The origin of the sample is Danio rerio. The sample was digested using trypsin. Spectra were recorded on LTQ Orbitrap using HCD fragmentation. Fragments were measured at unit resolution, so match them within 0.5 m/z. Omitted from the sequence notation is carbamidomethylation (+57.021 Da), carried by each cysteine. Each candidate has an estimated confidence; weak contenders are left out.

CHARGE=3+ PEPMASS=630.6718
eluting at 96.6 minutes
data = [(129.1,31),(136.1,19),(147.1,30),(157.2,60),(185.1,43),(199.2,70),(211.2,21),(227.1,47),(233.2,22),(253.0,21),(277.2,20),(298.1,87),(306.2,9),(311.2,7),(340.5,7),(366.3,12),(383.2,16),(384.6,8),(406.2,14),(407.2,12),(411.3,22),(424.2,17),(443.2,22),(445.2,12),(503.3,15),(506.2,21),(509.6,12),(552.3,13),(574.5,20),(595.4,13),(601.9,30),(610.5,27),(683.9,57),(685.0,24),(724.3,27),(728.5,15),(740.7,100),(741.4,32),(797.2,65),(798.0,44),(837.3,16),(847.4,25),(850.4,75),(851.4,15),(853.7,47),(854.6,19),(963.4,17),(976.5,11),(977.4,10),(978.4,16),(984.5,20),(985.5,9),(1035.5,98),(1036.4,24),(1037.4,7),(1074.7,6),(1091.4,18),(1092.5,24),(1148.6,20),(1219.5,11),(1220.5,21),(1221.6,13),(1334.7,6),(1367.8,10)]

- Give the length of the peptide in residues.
  Length: 16 residues.

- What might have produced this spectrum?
  SPLIIFKDCELENAIK [99%]

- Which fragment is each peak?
  y1-H2O	129.1
y1	147.1
a2	157.2
b2	185.1
b3	298.1
a4	383.2
b4	411.3
y4	445.2
b5-H2O	506.2
y5	574.5
y10++	610.5
y11++	683.9
y12++	740.7
y13++	797.2
y14++	853.7
y8	976.5
b9	1074.7
y9	1091.4
y10	1219.5

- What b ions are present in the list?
  b2, b3, b4 and b9.